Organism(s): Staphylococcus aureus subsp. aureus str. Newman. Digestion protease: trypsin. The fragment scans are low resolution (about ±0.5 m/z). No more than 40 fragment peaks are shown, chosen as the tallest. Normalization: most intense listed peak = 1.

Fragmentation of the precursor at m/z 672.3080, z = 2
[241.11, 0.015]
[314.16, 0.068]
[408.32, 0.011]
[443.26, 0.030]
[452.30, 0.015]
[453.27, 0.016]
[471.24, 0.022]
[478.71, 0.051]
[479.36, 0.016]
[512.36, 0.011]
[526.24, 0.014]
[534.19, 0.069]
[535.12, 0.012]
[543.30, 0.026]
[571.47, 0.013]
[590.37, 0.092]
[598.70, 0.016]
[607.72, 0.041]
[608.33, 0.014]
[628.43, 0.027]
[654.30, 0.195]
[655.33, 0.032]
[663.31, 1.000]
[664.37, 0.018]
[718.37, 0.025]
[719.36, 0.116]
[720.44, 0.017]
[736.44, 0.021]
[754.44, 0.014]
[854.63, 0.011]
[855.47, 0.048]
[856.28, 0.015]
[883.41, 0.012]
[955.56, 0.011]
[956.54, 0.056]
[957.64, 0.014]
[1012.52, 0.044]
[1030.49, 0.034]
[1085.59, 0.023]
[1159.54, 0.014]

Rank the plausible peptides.
EEETK[Label:13C(6)15N(2)]EFEER[Label:13C(6)15N(4)] (0.99)

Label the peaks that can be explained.
314.16: y2, 443.26: y3, 471.24: b4-H2O, 478.71: y7^2, 543.30: y8^2, 590.37: y4, 607.72: y9^2, 663.31: parent-H2O^2, 719.36: y5, 720.44: y5+i, 736.44: b6-H2O, 855.47: y6, 856.28: y6+i, 883.41: b7-H2O, 956.54: y7, 957.64: y7+i, 1012.52: b8-H2O, 1030.49: b8, 1085.59: y8, 1159.54: b9

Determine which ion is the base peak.
At m/z 663.31 the ion is parent-H2O^2, which denotes the whole peptide after loss of water.